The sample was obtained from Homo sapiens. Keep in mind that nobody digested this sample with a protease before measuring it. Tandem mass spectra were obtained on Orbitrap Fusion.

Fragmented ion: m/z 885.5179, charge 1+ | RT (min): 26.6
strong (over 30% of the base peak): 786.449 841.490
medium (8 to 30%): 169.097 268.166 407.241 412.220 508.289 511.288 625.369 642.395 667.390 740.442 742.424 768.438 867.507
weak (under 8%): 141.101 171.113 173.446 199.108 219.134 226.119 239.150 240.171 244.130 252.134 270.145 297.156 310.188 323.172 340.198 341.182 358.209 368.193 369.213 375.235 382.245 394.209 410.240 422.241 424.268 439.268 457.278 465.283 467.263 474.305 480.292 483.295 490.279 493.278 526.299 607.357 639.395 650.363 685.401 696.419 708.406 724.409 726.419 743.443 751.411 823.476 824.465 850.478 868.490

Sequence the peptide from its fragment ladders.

The neutral mass calculated from the precursor m/z 885.5179 and charge 1+ is 884.511 Da.

The y ions, taken from the C-terminus, build up from water plus a proton (19.018):
y2 219.134: +200.116 = a gap, perhaps L/I + S, or T + V
y3 375.235: +156.101 = R
y4 474.305: +99.070 = V
y6 642.395: +168.090 = a gap, perhaps A + P
y7 743.443: +101.048 = T
MH+ exceeds the last y ion by 142.07, corresponding to perhaps A + A

b ladder, starting at 1.007 for a proton, read from the N-terminus:
b(n) 244.130: +243.123 = a gap, perhaps D + K, or R + S
b(n) 341.182: +97.052 = P
b(n) 412.220: +71.038 = A
b(n) 511.288: +99.068 = V
b(n) 667.390: +156.102 = R
b(n) 768.438: +101.048 = T
Spacing between the final b ion and MH+ minus water: 99.07 = V

The steps fix [142.07 Da]TPAVRTV, where a mass stands for residues that they leave open.

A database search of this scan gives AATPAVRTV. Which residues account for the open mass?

Gap 142.07 -> AA (142.074)
The peptide's calculated mass is 884.508 Da.

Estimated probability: 99%
Fragment annotation:
y2: 219.134
y3: 375.235
y4: 474.305
y6: 642.395
y7: 743.443
b3: 244.130
b4: 341.182
b5: 412.220
b6: 511.288
b7: 667.390
b8: 768.438
y4-NH3: 457.278
y6-NH3: 625.369
y7-NH3: 726.419
b4-H2O: 323.172
b5-H2O: 394.209
b6-H2O: 493.278
b7-NH3: 650.363
b8-NH3: 751.411
a6: 483.295
a7: 639.395
a8: 740.442
prec-H2O: 867.507
prec-NH3: 868.490
internal ATP-H2O: 252.134
internal PAV: 268.166
internal ATP: 270.145
internal TPAV: 369.213
internal PAVR: 424.268